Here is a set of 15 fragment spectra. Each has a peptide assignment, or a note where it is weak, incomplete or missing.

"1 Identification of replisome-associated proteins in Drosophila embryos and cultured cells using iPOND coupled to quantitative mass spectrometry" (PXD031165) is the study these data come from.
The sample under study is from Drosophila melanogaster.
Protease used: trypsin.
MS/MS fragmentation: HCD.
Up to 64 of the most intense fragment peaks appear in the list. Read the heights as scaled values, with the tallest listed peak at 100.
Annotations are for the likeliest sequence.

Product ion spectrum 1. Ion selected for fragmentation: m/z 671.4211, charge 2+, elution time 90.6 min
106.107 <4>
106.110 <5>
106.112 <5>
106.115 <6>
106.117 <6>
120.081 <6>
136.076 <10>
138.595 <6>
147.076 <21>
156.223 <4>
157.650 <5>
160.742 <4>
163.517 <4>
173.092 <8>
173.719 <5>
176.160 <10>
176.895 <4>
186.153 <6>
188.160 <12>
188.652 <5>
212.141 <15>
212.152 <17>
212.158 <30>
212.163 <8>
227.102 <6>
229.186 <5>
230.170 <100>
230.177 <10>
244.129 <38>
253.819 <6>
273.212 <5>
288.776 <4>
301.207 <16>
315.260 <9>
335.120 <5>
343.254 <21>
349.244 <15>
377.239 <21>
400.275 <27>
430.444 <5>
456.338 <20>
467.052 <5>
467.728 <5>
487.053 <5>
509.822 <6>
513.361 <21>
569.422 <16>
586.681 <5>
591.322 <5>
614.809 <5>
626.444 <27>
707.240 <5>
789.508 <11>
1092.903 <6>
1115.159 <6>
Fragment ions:
147.076 → y1+ +Q
244.129 → y2+ +P
301.207 → b1+ +[TMT6plex]-A
400.275 → b2+ +V
513.361 → b3+ +I
626.444 → b4+ +I
789.508 → b5+ +Y
227.102 → y2-NH3+
273.212 → a1+
136.076 → Y immonium
230.170 → intact tag
Proposed sequence: [TMT6plex]-AVIIYVPIPQ
Assignment confidence: 0.99
Elemental formula: C63[13C]4H109N12[15N]O15; Bond coverage: 7 of 9; Residues the ladder does not order: V6-I8

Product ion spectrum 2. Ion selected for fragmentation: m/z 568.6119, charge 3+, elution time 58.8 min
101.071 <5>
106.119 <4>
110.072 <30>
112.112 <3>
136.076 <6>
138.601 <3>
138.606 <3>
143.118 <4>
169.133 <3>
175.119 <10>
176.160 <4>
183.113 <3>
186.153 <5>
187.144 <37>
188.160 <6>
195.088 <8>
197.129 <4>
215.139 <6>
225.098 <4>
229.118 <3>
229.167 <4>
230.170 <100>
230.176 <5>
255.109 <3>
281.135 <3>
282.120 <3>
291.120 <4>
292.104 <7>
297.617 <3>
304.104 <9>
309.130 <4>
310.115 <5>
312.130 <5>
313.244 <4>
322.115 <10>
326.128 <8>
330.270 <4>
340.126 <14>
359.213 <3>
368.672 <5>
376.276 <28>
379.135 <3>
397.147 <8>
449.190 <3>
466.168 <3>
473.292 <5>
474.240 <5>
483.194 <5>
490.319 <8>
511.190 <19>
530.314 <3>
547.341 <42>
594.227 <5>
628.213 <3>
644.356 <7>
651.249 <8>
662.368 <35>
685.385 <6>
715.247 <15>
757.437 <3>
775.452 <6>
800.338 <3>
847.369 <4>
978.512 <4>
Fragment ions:
376.276 → y1+ +K[TMT6plex]
490.319 → y2+ +N
547.341 → y3+ +G
662.368 → y4+ +D
775.452 → y5+ +I
340.126 → b3+ +DSH
397.147 → b4+ +G
511.190 → b5+ +N
715.247 → b7+ +M[Oxidation]G
473.292 → y2-NH3+
530.314 → y3-NH3+
644.356 → y4-H2O+
757.437 → y5-H2O+
322.115 → b3-H2O+
379.135 → b4-H2O+
594.227 → b6-CH4SO+
651.249 → b7-CH4SO+
312.130 → a3+
483.194 → a5+
187.144 → int(LT-CO)
195.088 → int(HG)
197.129 → int(LT-H2O)
215.139 → int(LT)
225.098 → int(SH)
229.118 → int(ID)
282.120 → int(SHG)
309.130 → int(HGN)
110.072 → H immonium
230.170 → intact tag
Proposed sequence: DSHGNM[Oxidation]GLTIDGNK[TMT6plex]
Assignment confidence: 0.99
Elemental formula: C66[13C]4H115N20[15N]O26S; Bond coverage: 9 of 13; Taxon: Drosophila melanogaster; Residues the ladder does not order: D1-H3, M6-G7, L8-T9

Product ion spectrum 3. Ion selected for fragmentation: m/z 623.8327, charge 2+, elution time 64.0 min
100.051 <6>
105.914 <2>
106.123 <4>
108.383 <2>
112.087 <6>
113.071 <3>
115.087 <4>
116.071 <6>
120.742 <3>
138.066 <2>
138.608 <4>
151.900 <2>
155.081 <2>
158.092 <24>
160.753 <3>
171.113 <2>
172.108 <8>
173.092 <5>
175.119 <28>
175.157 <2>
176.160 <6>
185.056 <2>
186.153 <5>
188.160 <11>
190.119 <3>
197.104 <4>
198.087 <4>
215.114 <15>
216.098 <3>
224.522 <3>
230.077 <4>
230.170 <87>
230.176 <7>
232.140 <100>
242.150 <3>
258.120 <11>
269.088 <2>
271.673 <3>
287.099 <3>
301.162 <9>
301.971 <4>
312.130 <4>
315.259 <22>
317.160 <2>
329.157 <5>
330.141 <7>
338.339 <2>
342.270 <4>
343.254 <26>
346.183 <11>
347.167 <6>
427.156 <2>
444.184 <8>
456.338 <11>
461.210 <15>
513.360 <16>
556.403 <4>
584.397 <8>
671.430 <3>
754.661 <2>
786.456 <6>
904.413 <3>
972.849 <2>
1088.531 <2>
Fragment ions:
175.119 → y1+ +R
232.140 → y2+ +G
347.167 → y3+ +N[Deamidated]
461.210 → y4+ +N
904.413 → y9+
343.254 → b1+ +[TMT6plex]-I
456.338 → b2+ +L
513.360 → b3+ +G
584.397 → b4+ +A
671.430 → b5+ +S
786.456 → b6+ +D
158.092 → y1-NH3+
215.114 → y2-NH3+
329.157 → y3-H2O+
330.141 → y3-NH3+
444.184 → y4-NH3+
315.259 → a1+
556.403 → a4+
171.113 → int(LG)
198.087 → int(GAS-H2O)
216.098 → int(GAS)
230.077 → int(DN)
242.150 → int(LGA)
287.099 → int(NN[Deamidated]G)
112.087 → R-NH3 immonium
230.170 → intact tag
Proposed sequence: [TMT6plex]-ILGASDNN[Deamidated]GR
Assignment confidence: 0.99
Elemental formula: C48[13C]4H88N15[15N]O19; Bond coverage: 9 of 9; Taxon: Drosophila melanogaster; Residues the ladder does not order: none

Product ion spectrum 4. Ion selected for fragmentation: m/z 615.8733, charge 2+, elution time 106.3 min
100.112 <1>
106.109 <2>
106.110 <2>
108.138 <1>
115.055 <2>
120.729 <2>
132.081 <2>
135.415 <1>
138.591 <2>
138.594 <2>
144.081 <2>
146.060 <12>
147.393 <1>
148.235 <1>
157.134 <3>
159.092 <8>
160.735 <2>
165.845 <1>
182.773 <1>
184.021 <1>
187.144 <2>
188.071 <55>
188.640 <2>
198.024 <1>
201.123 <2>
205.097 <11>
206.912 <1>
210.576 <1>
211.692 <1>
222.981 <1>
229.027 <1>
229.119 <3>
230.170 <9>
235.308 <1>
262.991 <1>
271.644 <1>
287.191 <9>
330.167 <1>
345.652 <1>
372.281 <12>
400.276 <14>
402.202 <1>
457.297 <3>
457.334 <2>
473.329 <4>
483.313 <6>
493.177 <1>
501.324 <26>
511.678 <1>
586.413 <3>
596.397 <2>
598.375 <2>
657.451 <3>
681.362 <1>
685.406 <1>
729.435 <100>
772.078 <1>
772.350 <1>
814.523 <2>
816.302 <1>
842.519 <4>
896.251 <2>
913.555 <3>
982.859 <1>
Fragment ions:
205.097 → y1+ +W
287.191 → b1+ +[TMT6plex]-G
400.276 → b2+ +I
501.324 → b3+ +T
729.435 → b5+ +ID
842.519 → b6+ +I
913.555 → b7+ +A
483.313 → b3-H2O+
596.397 → b4-H2O+
372.281 → a2+
473.329 → a3+
814.523 → a6+
201.123 → int(ID-CO)
229.119 → int(ID)
330.167 → int(TID)
159.092 → W immonium
230.170 → intact tag
Proposed sequence: [TMT6plex]-GITIDIALW
Assignment confidence: 0.90
Elemental formula: C56[13C]4H96N11[15N]O15; Bond coverage: 7 of 8; Residues the ladder does not order: I4-D5

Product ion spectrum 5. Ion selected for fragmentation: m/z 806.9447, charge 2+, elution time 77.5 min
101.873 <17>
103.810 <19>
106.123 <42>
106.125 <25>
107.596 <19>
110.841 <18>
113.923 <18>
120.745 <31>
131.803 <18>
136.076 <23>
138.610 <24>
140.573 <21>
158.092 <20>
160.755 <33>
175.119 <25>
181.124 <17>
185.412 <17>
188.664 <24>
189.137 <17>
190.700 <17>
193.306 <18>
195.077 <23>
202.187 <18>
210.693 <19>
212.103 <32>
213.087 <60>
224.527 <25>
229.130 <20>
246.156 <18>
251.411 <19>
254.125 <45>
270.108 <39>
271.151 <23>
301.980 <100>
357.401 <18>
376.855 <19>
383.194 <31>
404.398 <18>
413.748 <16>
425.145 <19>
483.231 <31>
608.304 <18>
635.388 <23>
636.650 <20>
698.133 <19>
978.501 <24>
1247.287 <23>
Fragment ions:
175.119 → y1+ +R
246.156 → y2+ +A
635.388 → y5+ +LIY
271.151 → b2+ +NR
483.231 → b4+ +PD
978.501 → b9+
158.092 → y1-NH3+
229.130 → y2-NH3+
254.125 → b2-NH3+
270.108 → int(PGD)
383.194 → int(IPGD)
136.076 → Y immonium
Proposed sequence: NRPDLIPGDLIYAR
Assignment confidence: 0.75

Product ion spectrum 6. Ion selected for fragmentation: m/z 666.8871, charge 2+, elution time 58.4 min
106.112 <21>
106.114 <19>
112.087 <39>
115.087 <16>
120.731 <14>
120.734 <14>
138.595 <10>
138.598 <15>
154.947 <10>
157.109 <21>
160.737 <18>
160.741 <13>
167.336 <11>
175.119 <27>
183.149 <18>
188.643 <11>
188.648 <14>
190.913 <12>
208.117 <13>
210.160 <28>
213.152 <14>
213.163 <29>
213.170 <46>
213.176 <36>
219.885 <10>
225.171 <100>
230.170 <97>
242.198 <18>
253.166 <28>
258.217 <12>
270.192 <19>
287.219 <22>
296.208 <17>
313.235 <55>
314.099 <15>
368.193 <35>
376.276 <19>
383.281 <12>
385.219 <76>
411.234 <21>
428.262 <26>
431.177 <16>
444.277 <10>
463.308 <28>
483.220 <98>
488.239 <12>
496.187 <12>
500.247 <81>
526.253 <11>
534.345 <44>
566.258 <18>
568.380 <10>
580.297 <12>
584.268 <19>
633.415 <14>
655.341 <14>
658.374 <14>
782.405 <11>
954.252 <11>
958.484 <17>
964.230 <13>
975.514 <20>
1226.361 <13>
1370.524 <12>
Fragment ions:
376.276 → y1+ +K[TMT6plex]
463.308 → y2+ +S
534.345 → y3+ +A
633.415 → y4+ +V
270.192 → b2+ +RL
385.219 → b3+ +D
500.247 → b4+ +D
253.166 → b2-NH3+
368.193 → b3-NH3+
483.220 → b4-NH3+
584.268 → b5-NH3+
782.405 → b7-NH3+
242.198 → a2+
658.374 → p-NH3++
431.177 → int(DDTV)
112.087 → R-NH3 immonium
230.170 → intact tag
Proposed sequence: RLDDTVVASK[TMT6plex]
Assignment confidence: 0.99
Elemental formula: C54[13C]4H102N15[15N]O19; Bond coverage: 7 of 9; Taxon: Drosophila melanogaster; Residues the ladder does not order: R1-L2, T5-V6

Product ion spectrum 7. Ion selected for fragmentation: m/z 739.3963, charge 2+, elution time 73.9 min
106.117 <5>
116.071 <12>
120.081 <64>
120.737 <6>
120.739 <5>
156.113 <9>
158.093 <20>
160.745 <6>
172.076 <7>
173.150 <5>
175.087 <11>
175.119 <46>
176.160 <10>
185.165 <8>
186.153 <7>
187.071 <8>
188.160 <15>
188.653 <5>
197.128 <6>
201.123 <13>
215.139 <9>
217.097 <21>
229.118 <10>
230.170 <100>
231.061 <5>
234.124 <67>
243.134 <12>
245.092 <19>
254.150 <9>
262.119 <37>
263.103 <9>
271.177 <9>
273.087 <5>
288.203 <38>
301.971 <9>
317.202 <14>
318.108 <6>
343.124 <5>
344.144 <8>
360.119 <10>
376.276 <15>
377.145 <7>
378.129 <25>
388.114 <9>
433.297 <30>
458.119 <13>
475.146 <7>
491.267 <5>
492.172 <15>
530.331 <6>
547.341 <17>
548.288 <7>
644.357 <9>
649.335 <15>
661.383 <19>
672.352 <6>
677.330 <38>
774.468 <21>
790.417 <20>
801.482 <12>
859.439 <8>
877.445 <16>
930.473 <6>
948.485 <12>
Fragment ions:
376.276 → y1+ +K[TMT6plex]
433.297 → y2+ +G
547.341 → y3+ +N
661.383 → y4+ +N
774.468 → y5+ +I
262.119 → b2+ +NF
377.145 → b3+ +D
492.172 → b4+ +D
644.357 → y4-NH3+
245.092 → b2-NH3+
360.119 → b3-NH3+
475.146 → b4-NH3+
234.124 → a2+
344.144 → int(DDL)
378.129 → int(FDD)
120.081 → F immonium
230.170 → intact tag
Proposed sequence: NFDDLVINNGK[TMT6plex]
Assignment confidence: 0.99
Elemental formula: C62[13C]4H105N16[15N]O21; Bond coverage: 8 of 10; Residues the ladder does not order: N1-F2, L5-V6

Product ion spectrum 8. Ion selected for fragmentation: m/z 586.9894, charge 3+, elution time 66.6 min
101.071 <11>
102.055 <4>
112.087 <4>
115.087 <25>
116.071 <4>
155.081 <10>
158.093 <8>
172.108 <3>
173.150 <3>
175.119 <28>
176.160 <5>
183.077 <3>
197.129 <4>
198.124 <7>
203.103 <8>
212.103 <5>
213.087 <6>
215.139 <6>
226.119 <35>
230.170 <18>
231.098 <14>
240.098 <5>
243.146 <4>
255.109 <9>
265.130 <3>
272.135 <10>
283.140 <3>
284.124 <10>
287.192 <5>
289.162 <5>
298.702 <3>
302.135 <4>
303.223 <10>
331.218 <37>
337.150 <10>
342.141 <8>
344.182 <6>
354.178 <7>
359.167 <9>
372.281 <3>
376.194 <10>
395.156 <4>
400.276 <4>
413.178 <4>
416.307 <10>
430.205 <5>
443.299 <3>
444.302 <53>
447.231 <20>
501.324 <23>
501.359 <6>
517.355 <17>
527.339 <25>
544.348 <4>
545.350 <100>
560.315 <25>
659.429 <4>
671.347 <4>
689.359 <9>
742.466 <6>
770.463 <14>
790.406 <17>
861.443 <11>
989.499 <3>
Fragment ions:
175.119 → y1+ +R
289.162 → y2+ +N
376.194 → y3+ +S
447.231 → y4+ +A
560.315 → y5+ +I
689.359 → y6+ +E
790.406 → y7+ +T
861.443 → y8+ +A
989.499 → y9+ +Q
331.218 → b1+ +[TMT6plex]-T
444.302 → b2+ +L
545.350 → b3+ +T
770.463 → b5+ +PQ
158.093 → y1-NH3+
272.135 → y2-NH3+
359.167 → y3-NH3+
430.205 → y4-NH3+
671.347 → y6-H2O+
527.339 → b3-H2O+
303.223 → a1+
416.307 → a2+
517.355 → a3+
742.466 → a5+
197.129 → int(LT-H2O)
198.124 → int(PQ-CO)
203.103 → int(TE-CO)
213.087 → int(TE-H2O)
215.139 → int(LT)
226.119 → int(PQ)
231.098 → int(TE)
284.124 → int(ATE-H2O)
302.135 → int(ATE)
344.182 → int(TEI)
354.178 → int(PQQ)
101.071 → Q immonium
102.055 → E immonium
112.087 → R-NH3 immonium
230.170 → intact tag
Proposed sequence: [TMT6plex]-TLTPQQATEIASNR
Assignment confidence: 0.99
Elemental formula: C71[13C]4H128N21[15N]O26; Bond coverage: 12 of 13; Residues the ladder does not order: P4-Q5

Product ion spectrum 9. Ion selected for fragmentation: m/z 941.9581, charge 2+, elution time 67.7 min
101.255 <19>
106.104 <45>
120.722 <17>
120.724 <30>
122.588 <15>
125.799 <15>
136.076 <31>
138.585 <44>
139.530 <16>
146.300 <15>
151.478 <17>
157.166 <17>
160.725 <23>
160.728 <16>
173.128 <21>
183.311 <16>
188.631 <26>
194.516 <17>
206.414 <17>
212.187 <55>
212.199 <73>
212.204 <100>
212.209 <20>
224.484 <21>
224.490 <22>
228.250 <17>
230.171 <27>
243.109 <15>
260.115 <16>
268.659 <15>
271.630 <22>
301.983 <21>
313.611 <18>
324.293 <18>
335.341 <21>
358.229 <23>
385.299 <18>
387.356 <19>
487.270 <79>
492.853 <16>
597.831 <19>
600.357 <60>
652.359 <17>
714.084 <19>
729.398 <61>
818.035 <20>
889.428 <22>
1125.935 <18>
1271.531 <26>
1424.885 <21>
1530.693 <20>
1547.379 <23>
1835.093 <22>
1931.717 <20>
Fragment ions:
358.229 → b1+ +[TMT6plex]-Q
487.270 → b2+ +E
600.357 → b3+ +I
729.398 → b4+ +E
889.428 → b5+ +C[Carbamidomethyl]
136.076 → Y immonium
230.171 → intact tag
Proposed sequence: [TMT6plex]-QEIEC[Carbamidomethyl]QNQEYSLL
Assignment confidence: 0.55

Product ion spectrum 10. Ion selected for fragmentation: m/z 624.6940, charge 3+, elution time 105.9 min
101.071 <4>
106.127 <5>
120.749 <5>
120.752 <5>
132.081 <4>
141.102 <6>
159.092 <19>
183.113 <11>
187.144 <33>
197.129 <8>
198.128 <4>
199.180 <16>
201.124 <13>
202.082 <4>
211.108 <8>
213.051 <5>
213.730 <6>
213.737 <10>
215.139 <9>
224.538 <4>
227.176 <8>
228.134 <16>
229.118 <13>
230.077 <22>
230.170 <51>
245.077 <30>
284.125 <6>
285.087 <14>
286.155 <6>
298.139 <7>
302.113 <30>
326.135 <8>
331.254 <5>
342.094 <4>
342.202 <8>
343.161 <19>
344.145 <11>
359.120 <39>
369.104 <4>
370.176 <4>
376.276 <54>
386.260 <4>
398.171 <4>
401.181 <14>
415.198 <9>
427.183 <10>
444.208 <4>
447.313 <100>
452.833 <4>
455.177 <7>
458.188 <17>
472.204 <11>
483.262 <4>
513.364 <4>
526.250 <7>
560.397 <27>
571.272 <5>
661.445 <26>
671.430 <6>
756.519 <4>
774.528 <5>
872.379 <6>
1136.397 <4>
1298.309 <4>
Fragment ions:
376.276 → y1+ +K[TMT6plex]
447.313 → y2+ +A
560.397 → y3+ +L
661.445 → y4+ +T
774.528 → y5+ +L
228.134 → b2+ +IN
343.161 → b3+ +D
472.204 → b4+ +E
571.272 → b5+ +V
872.379 → b7+ +WD
756.519 → y5-H2O+
211.108 → b2-NH3+
326.135 → b3-NH3+
455.177 → b4-NH3+
444.208 → a4+
342.202 → int(DLL)
344.145 → int(DEV)
359.120 → int(NDE)
401.181 → int(VWD)
415.198 → int(EVW)
458.188 → int(NDEV)
159.092 → W immonium
230.170 → intact tag
Proposed sequence: INDEVWDLLLTLAK[TMT6plex]
Assignment confidence: 0.99
Elemental formula: C84[13C]4H143N18[15N]O25; Bond coverage: 10 of 13; Taxon: Drosophila melanogaster; Residues the ladder does not order: I1-N2, W6-D7

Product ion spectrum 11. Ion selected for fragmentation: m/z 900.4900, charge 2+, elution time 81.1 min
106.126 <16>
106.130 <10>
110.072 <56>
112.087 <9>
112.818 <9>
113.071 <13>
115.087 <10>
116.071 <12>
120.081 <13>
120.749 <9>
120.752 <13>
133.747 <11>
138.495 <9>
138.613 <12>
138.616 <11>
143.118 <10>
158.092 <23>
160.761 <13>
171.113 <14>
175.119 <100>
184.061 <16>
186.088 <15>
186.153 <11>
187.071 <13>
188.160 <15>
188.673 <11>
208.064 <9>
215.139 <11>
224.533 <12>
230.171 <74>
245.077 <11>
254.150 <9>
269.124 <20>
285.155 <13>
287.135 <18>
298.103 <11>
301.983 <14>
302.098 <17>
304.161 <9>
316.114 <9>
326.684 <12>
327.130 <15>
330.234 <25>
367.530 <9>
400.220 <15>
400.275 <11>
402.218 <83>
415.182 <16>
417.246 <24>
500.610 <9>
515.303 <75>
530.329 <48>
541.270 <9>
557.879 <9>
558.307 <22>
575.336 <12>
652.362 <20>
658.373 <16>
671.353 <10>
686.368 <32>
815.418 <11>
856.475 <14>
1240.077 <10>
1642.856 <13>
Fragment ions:
175.119 → y1+ +R
304.161 → y2+ +E
417.246 → y3+ +L
530.329 → y4+ +I
402.218 → b2+ +[TMT6plex]-GD
558.307 → b4+ +VG
686.368 → b5+ +Q
856.475 → b7+ +LG
158.092 → y1-NH3+
287.135 → y2-NH3+
400.220 → y3-NH3+
658.373 → a5+
285.155 → int(VGQ)
302.098 → int(GED)
415.182 → int(LGED)
112.087 → R-NH3 immonium
230.171 → intact tag
Proposed sequence: [TMT6plex]-GDVGQLGLGEDILER
Assignment confidence: 0.99
Elemental formula: C74[13C]4H131N20[15N]O27; Bond coverage: 8 of 14; Taxon: Drosophila melanogaster; Residues the ladder does not order: G1-D2, V3-G4, L6-G7, L8-D11

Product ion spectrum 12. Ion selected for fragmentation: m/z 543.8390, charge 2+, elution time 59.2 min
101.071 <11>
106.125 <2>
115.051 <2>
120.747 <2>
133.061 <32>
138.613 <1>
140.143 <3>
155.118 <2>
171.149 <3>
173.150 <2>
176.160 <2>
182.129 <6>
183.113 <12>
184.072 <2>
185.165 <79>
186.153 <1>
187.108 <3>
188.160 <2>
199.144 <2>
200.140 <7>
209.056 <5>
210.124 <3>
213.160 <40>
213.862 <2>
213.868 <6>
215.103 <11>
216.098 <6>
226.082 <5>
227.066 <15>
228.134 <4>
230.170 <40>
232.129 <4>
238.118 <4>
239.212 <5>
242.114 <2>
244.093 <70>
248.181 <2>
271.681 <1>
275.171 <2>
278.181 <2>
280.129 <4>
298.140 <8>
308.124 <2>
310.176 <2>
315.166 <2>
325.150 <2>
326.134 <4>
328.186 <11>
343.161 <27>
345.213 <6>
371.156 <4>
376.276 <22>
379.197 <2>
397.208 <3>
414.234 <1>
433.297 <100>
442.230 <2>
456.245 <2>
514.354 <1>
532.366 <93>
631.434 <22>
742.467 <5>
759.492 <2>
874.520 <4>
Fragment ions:
376.276 → y1+ +K[TMT6plex]
433.297 → y2+ +G
532.366 → y3+ +V
631.434 → y4+ +V
759.492 → y5+ +Q
874.520 → y6+ +D
213.160 → b2+ +IV
328.186 → b3+ +D
456.245 → b4+ +Q
514.354 → y3-H2O+
742.467 → y5-NH3+
310.176 → b3-H2O+
185.165 → a2+
171.149 → int(VV-CO)
187.108 → int(VD-CO)
199.144 → int(VV)
200.140 → int(QV-CO)
215.103 → int(VD)
216.098 → int(DQ-CO)
228.134 → int(QV)
244.093 → int(DQ)
343.161 → int(VDQ)
442.230 → int(VDQV)
101.071 → Q immonium
230.170 → intact tag
Proposed sequence: IVDQVVGK[TMT6plex]
Assignment confidence: 0.99
Elemental formula: C46[13C]4H88N11[15N]O14; Bond coverage: 6 of 7; Taxon: Drosophila melanogaster; Residues the ladder does not order: I1-V2

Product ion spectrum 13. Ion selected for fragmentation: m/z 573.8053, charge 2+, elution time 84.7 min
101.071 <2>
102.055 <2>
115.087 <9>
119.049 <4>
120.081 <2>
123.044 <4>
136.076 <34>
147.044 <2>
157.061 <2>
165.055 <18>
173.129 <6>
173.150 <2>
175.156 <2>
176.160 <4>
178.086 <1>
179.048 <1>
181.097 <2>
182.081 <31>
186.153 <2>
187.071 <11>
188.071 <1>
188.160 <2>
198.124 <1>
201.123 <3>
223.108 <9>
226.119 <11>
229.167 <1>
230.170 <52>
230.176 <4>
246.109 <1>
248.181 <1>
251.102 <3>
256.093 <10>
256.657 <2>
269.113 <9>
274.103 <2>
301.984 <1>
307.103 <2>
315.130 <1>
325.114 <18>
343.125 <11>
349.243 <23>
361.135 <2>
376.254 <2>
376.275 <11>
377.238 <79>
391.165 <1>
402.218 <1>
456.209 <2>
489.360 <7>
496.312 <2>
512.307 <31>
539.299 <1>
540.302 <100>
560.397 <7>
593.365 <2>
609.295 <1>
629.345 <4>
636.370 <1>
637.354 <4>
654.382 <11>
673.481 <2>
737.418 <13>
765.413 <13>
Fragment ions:
182.081 → y1+ +Y
269.113 → y2+ +S
377.238 → b1+ +[TMT6plex]-F
540.302 → b2+ +Y
637.354 → b3+ +P
765.413 → b4+ +Q
251.102 → y2-H2O+
349.243 → a1+
512.307 → a2+
737.418 → a4+
173.129 → int(LS-CO)
198.124 → int(PQ-CO)
201.123 → int(LS)
226.119 → int(PQ)
101.071 → Q immonium
120.081 → F immonium
136.076 → Y immonium
230.170 → intact tag
Proposed sequence: [TMT6plex]-FYPQLSY
Assignment confidence: 0.98
Elemental formula: C54[13C]4H80N9[15N]O14; Bond coverage: 6 of 6; Residues the ladder does not order: none

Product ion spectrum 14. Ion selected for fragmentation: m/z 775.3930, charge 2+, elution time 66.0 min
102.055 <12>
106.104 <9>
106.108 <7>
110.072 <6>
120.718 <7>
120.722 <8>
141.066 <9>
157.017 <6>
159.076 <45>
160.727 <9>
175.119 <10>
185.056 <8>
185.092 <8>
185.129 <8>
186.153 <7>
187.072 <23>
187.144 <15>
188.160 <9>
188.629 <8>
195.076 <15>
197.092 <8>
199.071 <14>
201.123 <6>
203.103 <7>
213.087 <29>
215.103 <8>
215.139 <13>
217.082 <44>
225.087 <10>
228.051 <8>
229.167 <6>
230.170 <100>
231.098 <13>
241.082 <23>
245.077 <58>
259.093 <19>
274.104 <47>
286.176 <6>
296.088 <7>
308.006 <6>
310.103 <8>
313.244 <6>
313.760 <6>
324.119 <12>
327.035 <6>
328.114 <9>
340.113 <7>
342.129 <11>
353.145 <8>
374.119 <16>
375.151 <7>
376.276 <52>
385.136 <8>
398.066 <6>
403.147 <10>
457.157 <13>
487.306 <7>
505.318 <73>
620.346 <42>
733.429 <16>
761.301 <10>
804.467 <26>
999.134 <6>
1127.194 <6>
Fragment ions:
376.276 → y1+ +K[TMT6plex]
505.318 → y2+ +E
620.346 → y3+ +D
733.429 → y4+ +L
804.467 → y5+ +A
159.076 → b2+ +SA
274.104 → b3+ +D
403.147 → b4+ +E
487.306 → y2-H2O+
141.066 → b2-H2O+
385.136 → b4-H2O+
375.151 → a4+
286.176 → int(TIA)
374.119 → int(DEE)
102.055 → E immonium
230.170 → intact tag
Proposed sequence: SADEETIALDEK[TMT6plex]
Assignment confidence: 0.99
Elemental formula: C62[13C]4H109N14[15N]O27; Bond coverage: 8 of 11; Residues the ladder does not order: S1-A2, E5-I7

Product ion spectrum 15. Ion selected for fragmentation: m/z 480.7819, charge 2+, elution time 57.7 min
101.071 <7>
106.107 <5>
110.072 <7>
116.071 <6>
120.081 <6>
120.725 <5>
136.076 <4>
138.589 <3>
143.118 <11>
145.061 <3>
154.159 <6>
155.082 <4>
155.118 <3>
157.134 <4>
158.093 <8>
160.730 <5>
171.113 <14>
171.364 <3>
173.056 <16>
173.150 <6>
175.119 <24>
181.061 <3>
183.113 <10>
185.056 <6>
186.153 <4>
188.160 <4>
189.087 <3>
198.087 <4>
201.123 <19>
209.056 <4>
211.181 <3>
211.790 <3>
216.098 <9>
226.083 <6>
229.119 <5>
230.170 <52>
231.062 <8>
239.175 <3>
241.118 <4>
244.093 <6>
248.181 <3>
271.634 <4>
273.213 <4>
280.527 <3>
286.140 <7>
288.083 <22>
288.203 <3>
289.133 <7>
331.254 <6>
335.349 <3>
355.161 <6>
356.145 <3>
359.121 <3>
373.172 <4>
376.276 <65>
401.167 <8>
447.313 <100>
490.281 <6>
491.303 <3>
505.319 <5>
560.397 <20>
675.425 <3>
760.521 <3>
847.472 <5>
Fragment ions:
376.276 → y1+ +K[TMT6plex]
447.313 → y2+ +A
560.397 → y3+ +I
675.425 → y4+ +D
847.472 → y6+ +GD
171.113 → b2+ +IG
286.140 → b3+ +D
401.167 → b4+ +D
143.118 → a2+
373.172 → a4+
288.083 → int(GDD)
230.170 → intact tag
Proposed sequence: IGDDIAK[TMT6plex]
Assignment confidence: 0.99
Elemental formula: C39[13C]4H74N9[15N]O14; Bond coverage: 6 of 6; Taxon: Drosophila melanogaster; Residues the ladder does not order: none